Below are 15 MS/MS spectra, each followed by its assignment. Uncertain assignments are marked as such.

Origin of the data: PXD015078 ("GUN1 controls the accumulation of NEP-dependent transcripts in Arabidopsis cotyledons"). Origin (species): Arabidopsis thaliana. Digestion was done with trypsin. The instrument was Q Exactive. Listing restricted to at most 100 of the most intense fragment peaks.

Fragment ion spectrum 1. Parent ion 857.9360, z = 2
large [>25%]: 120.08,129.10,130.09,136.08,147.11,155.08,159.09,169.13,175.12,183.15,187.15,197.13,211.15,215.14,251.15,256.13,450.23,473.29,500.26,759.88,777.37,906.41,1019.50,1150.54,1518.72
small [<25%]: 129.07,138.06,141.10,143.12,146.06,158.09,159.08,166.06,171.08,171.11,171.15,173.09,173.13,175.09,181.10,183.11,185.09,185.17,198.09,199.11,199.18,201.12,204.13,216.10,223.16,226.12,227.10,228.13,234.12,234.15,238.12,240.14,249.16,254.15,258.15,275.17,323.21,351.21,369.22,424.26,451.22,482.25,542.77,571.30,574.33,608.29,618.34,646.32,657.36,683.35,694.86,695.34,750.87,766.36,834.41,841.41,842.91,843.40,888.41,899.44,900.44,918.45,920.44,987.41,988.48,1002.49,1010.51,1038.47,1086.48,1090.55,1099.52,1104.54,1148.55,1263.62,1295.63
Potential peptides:
* PVPGTLMIEPTESESK, probability 0.99
Bonds covered: 10 of 15
Residues whose order the peaks leave open: P1-V2, P3-G4, P10-E12, S13-E14
Explained peaks: y(1) 147.11; y(2) 234.15; y(4) 450.23; y(7) 777.37; y(8) 906.41; y(9) 1019.50; y(10) 1150.54; y(11) 1263.62; y(14)(2+) 759.88; b(2) 197.13; b(4) 351.21; y(1)-18 129.10; y(1)-17 130.09; y(8)-18 888.41; y(14)-18(2+) 750.87; a(2) 169.13; a(4) 323.21; PGT-18 internal 238.12; VPG internal 254.15; PGT internal 256.13; PGTL internal 369.22; PGTLM internal 500.26

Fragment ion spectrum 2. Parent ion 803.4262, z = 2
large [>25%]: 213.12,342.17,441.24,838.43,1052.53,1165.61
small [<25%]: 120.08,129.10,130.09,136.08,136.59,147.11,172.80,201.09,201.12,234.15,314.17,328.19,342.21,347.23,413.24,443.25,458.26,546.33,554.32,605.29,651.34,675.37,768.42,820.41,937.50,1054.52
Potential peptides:
* (fo)-LAEVLDVYEAQLSK, probability 0.90
Bonds covered: 11 of 13
Residues whose order the peaks leave open: L1-A2, A10-Q11
Explained peaks: y(1) 147.11; y(2) 234.15; y(3) 347.23; y(5) 546.33; y(6) 675.37; y(7) 838.43; y(8) 937.50; y(9) 1052.53; y(10) 1165.61; b(2) 213.12; b(3) 342.17; b(4) 441.24; b(5) 554.32; b(7) 768.42; y(1)-18 129.10; y(1)-17 130.09; y(4)-17 458.26; b(6)-18 651.34; a(3) 314.17; a(4) 413.24; AE internal 201.09; LS internal 201.12; VLD internal 328.19; Imm-Y 136.08

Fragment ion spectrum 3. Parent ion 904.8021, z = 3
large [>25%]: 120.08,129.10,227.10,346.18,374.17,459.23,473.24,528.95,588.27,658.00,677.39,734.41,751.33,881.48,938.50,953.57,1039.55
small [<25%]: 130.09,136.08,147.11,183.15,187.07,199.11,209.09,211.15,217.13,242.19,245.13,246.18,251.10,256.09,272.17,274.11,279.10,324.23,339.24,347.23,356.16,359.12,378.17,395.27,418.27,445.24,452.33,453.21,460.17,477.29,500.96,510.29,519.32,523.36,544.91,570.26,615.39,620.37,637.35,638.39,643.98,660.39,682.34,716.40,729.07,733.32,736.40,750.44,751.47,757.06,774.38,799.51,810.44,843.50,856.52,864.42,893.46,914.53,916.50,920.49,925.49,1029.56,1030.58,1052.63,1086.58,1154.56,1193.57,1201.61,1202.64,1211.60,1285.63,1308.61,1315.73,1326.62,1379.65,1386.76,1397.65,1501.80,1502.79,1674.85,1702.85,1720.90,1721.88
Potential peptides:
* (fo)-TPFVDYLKPIIADGDTGFGGTTATVK, probability 0.90
Bonds covered: 23 of 25
Residues whose order the peaks leave open: T1-P2, P9-I10
Explained peaks: y(1) 147.11; y(2) 246.18; y(3) 347.23; y(4) 418.27; y(5) 519.32; y(6) 620.37; y(7) 677.39; y(8) 734.41; y(9) 881.48; y(10) 938.50; y(11) 1039.55; y(12) 1154.56; y(13) 1211.60; y(14) 1326.62; y(15) 1397.65; y(18) 1720.90; b(2) 227.10; b(3) 374.17; b(4) 473.24; b(5) 588.27; b(6) 751.33; b(7) 864.42; b(10) 1202.64; b(11) 1315.73; b(12) 1386.76; b(13) 1501.80; y(1)-18 129.10; y(1)-17 130.09; y(8)-18 716.40; y(10)-18 920.49; y(13)-18 1193.57; y(14)-18 1308.61; y(15)-18 1379.65; y(18)-18 1702.85; b(2)-18 209.09; b(3)-18 356.16; b(5)-18 570.26; b(6)-18 733.32; a(2) 199.11; a(3) 346.18; a(4) 445.24; PI-28 internal 183.15; AD internal 187.07; PI internal 211.15; PF-28 internal 217.13; LK internal 242.19; PF internal 245.13; DY-28 internal 251.10; GDT-18 internal 256.09; GDT internal 274.11; DY internal 279.10; PII internal 324.23; LKP internal 339.24; ADGD internal 359.12; VDY internal 378.17; PIIA internal 395.27; LKPI internal 452.33; PFVD internal 459.23; Imm-F 120.08; Imm-Y 136.08

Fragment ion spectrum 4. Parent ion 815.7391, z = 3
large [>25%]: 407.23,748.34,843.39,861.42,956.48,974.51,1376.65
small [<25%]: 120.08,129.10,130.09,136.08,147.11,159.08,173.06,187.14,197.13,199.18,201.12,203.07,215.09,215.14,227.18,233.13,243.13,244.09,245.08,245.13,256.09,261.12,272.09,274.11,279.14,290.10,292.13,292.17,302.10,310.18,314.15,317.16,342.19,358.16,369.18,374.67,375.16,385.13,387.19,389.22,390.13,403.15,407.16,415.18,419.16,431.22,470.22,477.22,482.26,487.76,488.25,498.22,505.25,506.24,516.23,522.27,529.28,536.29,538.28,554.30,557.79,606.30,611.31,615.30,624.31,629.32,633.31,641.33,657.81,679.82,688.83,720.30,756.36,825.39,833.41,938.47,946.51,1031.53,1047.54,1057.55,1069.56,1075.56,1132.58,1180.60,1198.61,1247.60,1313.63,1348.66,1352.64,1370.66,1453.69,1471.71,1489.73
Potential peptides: no peptide assigned

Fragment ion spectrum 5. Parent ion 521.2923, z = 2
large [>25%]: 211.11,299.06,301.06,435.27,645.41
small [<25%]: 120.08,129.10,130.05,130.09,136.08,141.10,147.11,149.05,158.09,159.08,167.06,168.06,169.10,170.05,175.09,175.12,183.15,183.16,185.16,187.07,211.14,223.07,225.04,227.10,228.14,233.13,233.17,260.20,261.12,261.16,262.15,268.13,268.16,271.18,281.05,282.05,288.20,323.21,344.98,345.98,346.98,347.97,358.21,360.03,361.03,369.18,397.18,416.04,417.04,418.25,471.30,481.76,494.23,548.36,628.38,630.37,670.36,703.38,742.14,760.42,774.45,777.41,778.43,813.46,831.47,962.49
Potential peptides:
* IN(-nh3)GEPIFIR, probability 0.75
Explained peaks: y(1) 175.12; y(2) 288.20; y(3) 435.27; y(4) 548.36; y(5) 645.41; y(5)(2+) 323.21; y(6) 774.45; y(7) 831.47; b(2) 211.11; b(3) 268.13; b(4) 397.18; b(5) 494.23; y(1)-17 158.09; y(2)-17 271.18; y(3)-17 418.25; y(5)-17 628.38; y(7)-18 813.46; a(4) 369.18; GE-28 internal 159.08; GE internal 187.07; EP internal 227.10; IF-28 internal 233.17; IF internal 261.16; PIF internal 358.21; PIFI internal 471.30; Imm-F 120.08

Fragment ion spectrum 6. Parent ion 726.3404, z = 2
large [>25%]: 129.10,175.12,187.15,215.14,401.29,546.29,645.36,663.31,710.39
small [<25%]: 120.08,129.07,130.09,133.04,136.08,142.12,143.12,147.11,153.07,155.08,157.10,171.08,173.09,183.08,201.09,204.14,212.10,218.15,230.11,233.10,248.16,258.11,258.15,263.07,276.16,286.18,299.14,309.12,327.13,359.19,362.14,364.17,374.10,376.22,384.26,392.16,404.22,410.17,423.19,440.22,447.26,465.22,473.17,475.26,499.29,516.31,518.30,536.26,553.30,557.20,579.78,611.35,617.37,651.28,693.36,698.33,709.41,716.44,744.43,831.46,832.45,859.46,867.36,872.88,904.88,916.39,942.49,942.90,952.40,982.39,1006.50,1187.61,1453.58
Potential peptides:
* EAGSTM(ox)DVVAAQT(fo)K, probability 0.50
* EAGST(fo)M(ox)DVVAAQTK, probability 0.20
Positional isomers that this scan does not fully resolve.
Explained peaks (first sequence): y(1) 147.11; y(2) 276.16; y(3) 404.22; y(4) 475.26; y(5) 546.29; y(6) 645.36; y(7) 744.43; y(8) 859.46; y(9) 1006.50; b(2) 201.09; b(3) 258.11; y(1)-18 129.10; y(1)-17 130.09; y(2)-18 258.15; y(9)-64 942.49; y(12)-64 1187.61; b(2)-18 183.08; b(4)-18 327.13; a(2) 173.09; a(3) 230.11

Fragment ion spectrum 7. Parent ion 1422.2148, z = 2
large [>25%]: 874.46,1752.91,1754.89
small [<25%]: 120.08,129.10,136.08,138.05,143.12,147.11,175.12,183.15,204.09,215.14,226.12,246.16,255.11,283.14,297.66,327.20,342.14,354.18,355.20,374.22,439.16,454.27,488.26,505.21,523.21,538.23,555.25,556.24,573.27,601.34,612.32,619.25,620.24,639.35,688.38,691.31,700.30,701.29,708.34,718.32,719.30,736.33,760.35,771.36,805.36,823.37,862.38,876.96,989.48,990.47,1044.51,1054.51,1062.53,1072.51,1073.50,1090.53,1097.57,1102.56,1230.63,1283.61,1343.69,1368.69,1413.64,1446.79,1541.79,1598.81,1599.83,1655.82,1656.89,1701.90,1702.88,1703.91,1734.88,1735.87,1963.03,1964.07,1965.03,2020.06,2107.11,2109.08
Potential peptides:
* YSNSAGGVSGPIPGGPTIQIDWSLNQAR picked at isotope +1, probability 0.99
Bonds covered: 19 of 27
Residues whose order the peaks leave open: Y1-A5, G6-V8, P11-I12, P16-T17
Explained peaks: y(1) 175.12; y(2) 246.16; y(3) 374.22; y(4) 488.26; y(5) 601.34; y(6) 688.38; y(7) 874.46; y(8) 989.48; y(9) 1102.56; y(10) 1230.63; y(11) 1343.69; y(13) 1541.79; y(14) 1598.81; y(15) 1655.82; y(16) 1752.91; y(16)(2+) 876.96; y(18) 1963.03; y(19) 2020.06; y(20) 2107.11; b(5) 523.21; b(8) 736.33; b(9) 823.37; b(12) 1090.53; y(16)-18 1734.88; y(16)-17 1735.87; b(5)-18 505.21; b(7)-18 619.25; b(7)-17 620.24; b(8)-18 718.32; b(8)-17 719.30; b(9)-18 805.36; b(10)-18 862.38; b(12)-18 1072.51; b(12)-17 1073.50; b(15)-18 1283.61; a(12) 1062.53; TI internal 215.14; SGPI internal 355.20; Imm-Y 136.08

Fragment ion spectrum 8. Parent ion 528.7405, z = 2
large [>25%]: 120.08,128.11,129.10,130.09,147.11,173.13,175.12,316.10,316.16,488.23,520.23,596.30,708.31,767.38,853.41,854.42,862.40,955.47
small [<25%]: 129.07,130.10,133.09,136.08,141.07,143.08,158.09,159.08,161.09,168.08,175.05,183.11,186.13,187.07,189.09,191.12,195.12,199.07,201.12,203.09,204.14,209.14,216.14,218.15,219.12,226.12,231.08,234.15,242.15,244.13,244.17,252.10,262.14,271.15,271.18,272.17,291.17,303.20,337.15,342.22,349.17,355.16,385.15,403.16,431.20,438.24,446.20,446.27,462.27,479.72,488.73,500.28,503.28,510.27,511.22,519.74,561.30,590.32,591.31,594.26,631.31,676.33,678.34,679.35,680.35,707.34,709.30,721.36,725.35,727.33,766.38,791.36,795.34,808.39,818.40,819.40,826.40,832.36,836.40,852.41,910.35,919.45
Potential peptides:
* M(ox)T(-h2o)VTYNSDK, probability 0.90
Bonds covered: 7 of 8
Residues whose order the peaks leave open: M1-T2
Explained peaks: y(1) 147.11; y(2) 262.14; y(3) 349.17; y(6) 727.33; y(7) 826.40; b(2) 231.08; b(4) 431.20; b(5) 594.26; b(6) 708.31; b(7) 795.34; b(8) 910.35; y(1)-18 129.10; y(1)-17 130.09; y(2)-18 244.13; y(6)-18(2+) 355.16; y(7)-18 808.39; a(2) 203.09; p-18(2+) 519.74; p-17(2+) 520.23; Imm-Y 136.08

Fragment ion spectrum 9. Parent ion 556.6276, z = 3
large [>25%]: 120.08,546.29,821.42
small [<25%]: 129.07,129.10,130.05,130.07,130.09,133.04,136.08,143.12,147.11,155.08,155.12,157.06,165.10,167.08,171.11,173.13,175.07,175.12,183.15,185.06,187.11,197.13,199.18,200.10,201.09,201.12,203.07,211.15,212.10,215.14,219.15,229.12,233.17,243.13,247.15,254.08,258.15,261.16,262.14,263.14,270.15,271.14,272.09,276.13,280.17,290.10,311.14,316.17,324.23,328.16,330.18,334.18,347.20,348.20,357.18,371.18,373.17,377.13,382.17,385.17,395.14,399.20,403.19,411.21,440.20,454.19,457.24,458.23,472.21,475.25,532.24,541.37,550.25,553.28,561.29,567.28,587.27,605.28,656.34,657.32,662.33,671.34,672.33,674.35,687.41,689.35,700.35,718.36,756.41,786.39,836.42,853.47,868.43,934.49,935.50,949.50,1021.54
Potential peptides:
* FSC(cam)PIILFQGLEDK picked at isotope +1, probability 0.99
Bonds covered: 8 of 13
Residues whose order the peaks leave open: F1-C3, P4-I5, G10-E12
Explained peaks: y(1) 147.11; y(2) 262.14; y(5) 561.29; y(6) 689.35; y(7) 836.42; y(8) 949.50; y(8)(2+) 475.25; b(3) 395.14; b(5) 605.28; b(6) 718.36; y(1)-18 129.10; y(1)-17 130.09; y(3)-18 373.17; y(6)-18 671.34; y(6)-17 672.33; b(3)-18 377.13; b(5)-18 587.27; b(6)-18 700.35; PII internal 324.23; C(cam)PI internal 371.18; Imm-F 120.08; Imm-C(cam) 133.04

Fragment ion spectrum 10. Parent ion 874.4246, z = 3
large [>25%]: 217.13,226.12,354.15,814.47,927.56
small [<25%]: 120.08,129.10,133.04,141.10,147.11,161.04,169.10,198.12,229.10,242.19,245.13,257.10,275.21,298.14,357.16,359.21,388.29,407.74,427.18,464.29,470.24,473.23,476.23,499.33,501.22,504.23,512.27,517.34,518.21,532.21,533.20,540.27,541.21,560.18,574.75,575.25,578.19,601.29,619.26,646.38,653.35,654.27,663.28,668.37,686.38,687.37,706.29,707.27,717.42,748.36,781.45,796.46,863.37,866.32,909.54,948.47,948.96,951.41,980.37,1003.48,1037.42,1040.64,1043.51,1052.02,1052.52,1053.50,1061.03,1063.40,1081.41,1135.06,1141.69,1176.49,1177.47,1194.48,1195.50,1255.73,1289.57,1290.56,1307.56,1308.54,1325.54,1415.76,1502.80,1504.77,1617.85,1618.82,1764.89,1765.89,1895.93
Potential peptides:
* C(pyrocam)IPFPQMFDSC(cam)NTLLPAEELKK, probability 0.75
Explained peaks: y(1) 147.11; y(2) 275.21; y(3) 388.29; y(4) 517.34; y(5) 646.38; y(6) 717.42; y(6)(2+) 359.21; y(7) 814.47; y(7)(2+) 407.74; y(8) 927.56; y(8)(2+) 464.29; y(9) 1040.64; y(10) 1141.69; y(11) 1255.73; y(12) 1415.76; y(13) 1502.80; y(15) 1764.89; y(16) 1895.93; y(16)(2+) 948.47; y(18)(2+) 1061.03; b(2) 257.10; b(3) 354.15; b(4) 501.22; y(1)-18 129.10; y(4)-18 499.33; y(7)-18 796.46; y(8)-18 909.54; y(18)-18(2+) 1052.02; y(18)-17(2+) 1052.52; a(2) 229.10; a(4) 473.23; PA-28 internal 141.10; PA internal 169.10; PQ-28 internal 198.12; PF-28 internal 217.13; PQ internal 226.12; LK internal 242.19; PF internal 245.13; PAE internal 298.14; PQM internal 357.16; PAEE internal 427.18; PFPQ internal 470.24; FPQM internal 504.23; PAEEL internal 540.27; PFPQM internal 601.29; PQMFD internal 619.26; PAEELK internal 668.37; PQMFDS internal 706.29; PFPQMF internal 748.36; Imm-F 120.08; Imm-C(cam) 133.04; y(15) iso1 1765.89

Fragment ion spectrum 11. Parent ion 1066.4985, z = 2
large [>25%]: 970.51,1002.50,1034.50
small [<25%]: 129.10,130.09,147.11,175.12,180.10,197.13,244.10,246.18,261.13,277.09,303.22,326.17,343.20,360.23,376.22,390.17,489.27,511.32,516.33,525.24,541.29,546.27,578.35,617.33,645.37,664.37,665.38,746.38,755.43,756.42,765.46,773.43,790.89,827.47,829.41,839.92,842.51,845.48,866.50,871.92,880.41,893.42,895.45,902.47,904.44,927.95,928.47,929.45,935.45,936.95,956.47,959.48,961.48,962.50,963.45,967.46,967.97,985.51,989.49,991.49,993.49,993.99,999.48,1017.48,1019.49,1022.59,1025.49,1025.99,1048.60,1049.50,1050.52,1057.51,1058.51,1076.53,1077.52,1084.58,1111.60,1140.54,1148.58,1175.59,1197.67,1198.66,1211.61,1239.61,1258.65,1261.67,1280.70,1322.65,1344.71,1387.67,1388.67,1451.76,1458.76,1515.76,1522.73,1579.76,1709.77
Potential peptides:
* LM(ox)EYGNM(diox)LVMEQENVKR, probability 0.30
* LM(ox)EYGNMLVM(diox)EQENVKR, probability 0.10
Positional isomers that this scan does not fully resolve.
Explained peaks (first sequence): y(1) 175.12; y(2) 303.22; y(4) 516.33; y(5) 645.37; y(6) 773.43; y(7) 902.47; y(12) 1522.73; y(13) 1579.76; y(14)(2+) 871.92; b(2) 261.13; b(3) 390.17; y(6)-18 755.43; b(2)-64 197.13; b(3)-64 326.17; p-64(2+) 1034.50

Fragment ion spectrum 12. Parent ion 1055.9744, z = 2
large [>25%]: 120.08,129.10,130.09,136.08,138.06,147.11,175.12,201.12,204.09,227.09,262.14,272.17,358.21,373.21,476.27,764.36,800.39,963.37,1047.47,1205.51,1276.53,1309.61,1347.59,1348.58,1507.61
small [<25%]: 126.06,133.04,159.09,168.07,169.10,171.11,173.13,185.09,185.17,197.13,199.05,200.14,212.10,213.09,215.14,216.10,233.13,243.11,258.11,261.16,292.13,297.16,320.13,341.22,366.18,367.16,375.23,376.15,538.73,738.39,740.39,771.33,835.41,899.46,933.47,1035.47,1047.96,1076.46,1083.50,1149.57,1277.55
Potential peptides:
* M(ox)PVTC(cam)FND(-h2o)IEAAC(cam)QTLDK, probability 0.45
* M(ox)PVT(-h2o)C(cam)FNDIEAAC(cam)QTLDK, probability 0.35
Positional isomers that this scan does not fully resolve.
Explained peaks (first sequence): y(1) 147.11; y(2) 262.14; y(3) 375.23; y(4) 476.27; y(6) 764.36; y(7) 835.41; y(9) 1035.47; b(8) 963.37; b(9) 1076.46; b(10) 1205.51; b(11) 1276.53; b(12) 1347.59; b(13) 1507.61; y(1)-18 129.10; y(1)-17 130.09; b(2)-18 227.09; p-17(2+) 1047.47; Imm-F 120.08; Imm-C(cam) 133.04

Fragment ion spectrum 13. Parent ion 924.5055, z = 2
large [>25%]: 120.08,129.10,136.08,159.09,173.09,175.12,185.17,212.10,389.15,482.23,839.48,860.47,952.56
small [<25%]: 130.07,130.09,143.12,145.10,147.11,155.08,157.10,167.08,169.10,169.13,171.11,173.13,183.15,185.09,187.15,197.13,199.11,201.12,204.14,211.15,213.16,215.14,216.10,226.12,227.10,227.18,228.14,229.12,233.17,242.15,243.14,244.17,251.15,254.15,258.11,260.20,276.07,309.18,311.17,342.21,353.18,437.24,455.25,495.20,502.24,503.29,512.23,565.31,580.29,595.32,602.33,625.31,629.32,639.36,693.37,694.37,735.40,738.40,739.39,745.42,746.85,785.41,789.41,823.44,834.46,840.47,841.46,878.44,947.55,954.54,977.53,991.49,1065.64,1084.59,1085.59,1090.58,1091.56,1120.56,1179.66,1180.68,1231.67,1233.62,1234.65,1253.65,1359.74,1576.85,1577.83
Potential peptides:
* QIQ(-nh3)ELVEAIVLPM(ox)THK, probability 0.55
* TAVPNWNIIGFVEFIK, probability 0.15
Another sequence also explains some of the peaks.
Explained peaks (first sequence): y(1) 147.11; y(5) 629.32; y(7) 841.46; y(8) 954.54; y(15)(2+) 860.47; b(2) 242.15; b(3) 353.18; b(4) 482.23; b(5) 595.32; b(6) 694.37; b(7) 823.44; y(1)-18 129.10; y(1)-17 130.09; y(5)-64 565.31; y(13)-18(2+) 739.39

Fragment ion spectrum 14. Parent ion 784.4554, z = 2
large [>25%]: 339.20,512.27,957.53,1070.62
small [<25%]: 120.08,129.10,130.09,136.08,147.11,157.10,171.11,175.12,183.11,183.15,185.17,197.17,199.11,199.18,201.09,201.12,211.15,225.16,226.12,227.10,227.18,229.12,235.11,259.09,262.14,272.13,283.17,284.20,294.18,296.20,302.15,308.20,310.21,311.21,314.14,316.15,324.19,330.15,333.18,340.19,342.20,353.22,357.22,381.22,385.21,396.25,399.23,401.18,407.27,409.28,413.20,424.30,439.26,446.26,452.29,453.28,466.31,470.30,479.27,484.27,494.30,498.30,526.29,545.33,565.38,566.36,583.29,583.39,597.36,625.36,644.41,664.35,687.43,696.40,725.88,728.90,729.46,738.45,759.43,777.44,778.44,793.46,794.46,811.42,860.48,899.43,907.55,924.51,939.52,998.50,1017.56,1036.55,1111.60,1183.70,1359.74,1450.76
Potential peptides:
* GVS(fo)LLLPTDVVIADK, probability 0.55
* (fo)-GVSLLLPTDVVIADK, probability 0.30
Positional isomers that this scan does not fully resolve.
Explained peaks (first sequence): y(1) 147.11; y(2) 262.14; y(3) 333.18; y(4) 446.26; y(5) 545.33; y(6) 644.41; y(7) 759.43; y(8) 860.48; y(9) 957.53; y(9)(2+) 479.27; y(10) 1070.62; y(11) 1183.70; b(2) 157.10; b(3) 272.13; b(4) 385.21; b(5) 498.30; b(9) 924.51; y(1)-17 130.09; y(3)-17 316.15; y(9)-18 939.52; a(2) 129.10; a(4) 357.22; a(5) 470.30; VIA internal 284.20; PTD internal 314.14; S(fo)LL-18 internal 324.19; S(fo)LL internal 342.20; VIAD internal 399.23; PTDV internal 413.20; PTDVV internal 512.27; PTDVVI internal 625.36

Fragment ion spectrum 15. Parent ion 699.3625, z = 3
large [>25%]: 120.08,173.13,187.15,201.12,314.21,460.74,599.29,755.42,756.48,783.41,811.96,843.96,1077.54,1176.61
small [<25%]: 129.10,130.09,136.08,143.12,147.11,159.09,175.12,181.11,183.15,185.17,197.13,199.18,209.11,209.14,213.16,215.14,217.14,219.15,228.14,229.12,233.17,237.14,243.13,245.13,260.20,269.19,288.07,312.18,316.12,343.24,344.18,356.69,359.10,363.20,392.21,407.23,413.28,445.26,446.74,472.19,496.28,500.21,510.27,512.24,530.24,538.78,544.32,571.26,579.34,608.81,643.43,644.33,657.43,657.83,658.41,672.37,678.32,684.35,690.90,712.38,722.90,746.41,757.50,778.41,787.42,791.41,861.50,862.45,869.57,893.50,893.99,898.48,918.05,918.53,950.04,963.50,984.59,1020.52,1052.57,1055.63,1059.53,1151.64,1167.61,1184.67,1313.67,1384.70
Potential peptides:
* M(ox)AD(-h2o)ALVIAHVGGTALWESTR, probability 0.85
Bonds covered: 13 of 19
Residues whose order the peaks leave open: M1-L5, W16-E17, S18-T19
Explained peaks: y(1) 175.12; y(3) 363.20; y(5) 678.32; y(6) 791.41; y(7) 862.45; y(8) 963.50; y(9) 1020.52; y(10) 1077.54; y(11) 1176.61; y(12) 1313.67; y(13) 1384.70; b(5) 500.21; b(6) 599.29; b(7) 712.38; b(8) 783.41; b(9)(2+) 460.74; b(10)(2+) 510.27; b(11)(2+) 538.78; y(10)-18 1059.53; b(13)-18(2+) 608.81; b(14)-18(2+) 644.33; a(8) 755.42; Imm-W 159.09